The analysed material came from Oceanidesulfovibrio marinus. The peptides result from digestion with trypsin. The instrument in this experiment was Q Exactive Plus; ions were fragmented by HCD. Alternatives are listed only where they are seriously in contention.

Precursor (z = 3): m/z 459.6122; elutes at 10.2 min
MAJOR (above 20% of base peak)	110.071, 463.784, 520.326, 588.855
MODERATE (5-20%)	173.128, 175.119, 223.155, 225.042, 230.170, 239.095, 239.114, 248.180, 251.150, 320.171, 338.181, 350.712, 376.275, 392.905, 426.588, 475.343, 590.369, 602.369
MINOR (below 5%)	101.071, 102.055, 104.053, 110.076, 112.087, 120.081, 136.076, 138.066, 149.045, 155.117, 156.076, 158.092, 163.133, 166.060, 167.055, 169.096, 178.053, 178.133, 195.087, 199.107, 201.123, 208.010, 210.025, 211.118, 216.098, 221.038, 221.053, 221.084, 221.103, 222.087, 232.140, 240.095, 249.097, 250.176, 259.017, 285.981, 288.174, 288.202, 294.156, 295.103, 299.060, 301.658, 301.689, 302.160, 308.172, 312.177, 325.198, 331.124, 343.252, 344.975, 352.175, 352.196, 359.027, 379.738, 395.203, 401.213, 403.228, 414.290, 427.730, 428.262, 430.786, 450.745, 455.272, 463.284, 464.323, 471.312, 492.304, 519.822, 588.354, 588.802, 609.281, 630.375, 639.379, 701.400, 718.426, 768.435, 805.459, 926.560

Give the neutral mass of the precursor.
A neutral mass of 1375.815 Da follows from (m/z − 1.00728) × 3.

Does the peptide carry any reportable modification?
Yes. The peptide carries the following: a TMT 6/10/11-plex tag on K10.

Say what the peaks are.
102.06  imm E
110.07  imm H
112.09  imm R-NH3
169.10  int. PA
173.13  a2
201.12  b2
211.12  int. TH-CO
221.10  int. TH-H2O
223.16  int. HL-CO
230.17  whole tag
239.11  int. TH
251.15  int. HL
301.69  y3++
320.17  b3-H2O
325.20  int. PAR
338.18  b3
352.20  int. THL
376.28  y1
379.74  y4++
392.91  y8+++
426.59  y9+++
455.27  y6-NH3++
463.78  y6++
520.33  y7++
588.86  y8++
602.37  y3
630.38  y9-H2O++
639.38  y9++
926.56  y6

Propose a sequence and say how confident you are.
VTHLPARPEK[+229.1629]
Est. probability: 0.99
Not ruled out: none close